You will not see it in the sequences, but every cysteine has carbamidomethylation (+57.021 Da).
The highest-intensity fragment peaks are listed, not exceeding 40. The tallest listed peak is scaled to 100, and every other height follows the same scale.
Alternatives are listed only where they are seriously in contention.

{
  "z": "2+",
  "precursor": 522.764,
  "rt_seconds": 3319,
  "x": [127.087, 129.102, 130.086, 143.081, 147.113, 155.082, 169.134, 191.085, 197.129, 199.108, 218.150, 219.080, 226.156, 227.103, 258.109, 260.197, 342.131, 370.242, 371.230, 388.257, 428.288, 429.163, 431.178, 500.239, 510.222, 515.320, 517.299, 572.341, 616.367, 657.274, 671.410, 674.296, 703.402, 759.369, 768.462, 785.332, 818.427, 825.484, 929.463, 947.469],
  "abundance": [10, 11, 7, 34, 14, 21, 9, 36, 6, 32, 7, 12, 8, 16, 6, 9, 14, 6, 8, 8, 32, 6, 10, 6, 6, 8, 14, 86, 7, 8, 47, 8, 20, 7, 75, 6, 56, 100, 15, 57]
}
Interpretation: PEDSVEQLK, 99%
Modifications: none | Formula: C44H73N11O18 | Explained intensity: 38% | Backbone bonds with an ion: 8 of 8 | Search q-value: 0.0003 | Termini: one end was not made by the enzyme | Order not shown by the fragments: none
Fragment annotation: 129.102 = y1-H2O, 130.086 = y1-NH3, 147.113 = y1, 199.108 = a2, 227.103 = b2, 260.197 = y2, 342.131 = b3, 371.230 = y3-NH3, 388.257 = y3, 429.163 = b4, 431.178 = int. EDSV, 510.222 = b5-H2O, 517.299 = y4, 616.367 = y5, 657.274 = b6, 703.402 = y6, 785.332 = b7, 818.427 = y7, 929.463 = y8-H2O, 947.469 = y8

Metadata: The sample: organism: Cuerna striata; material: spermatostyles (pooled from several males); extract: SDS-PAGE gel slice, in-gel tryptic digest; fraction: gel slice 2. The digesting enzyme was trypsin. Spectra from Orbitrap Fusion Lumos.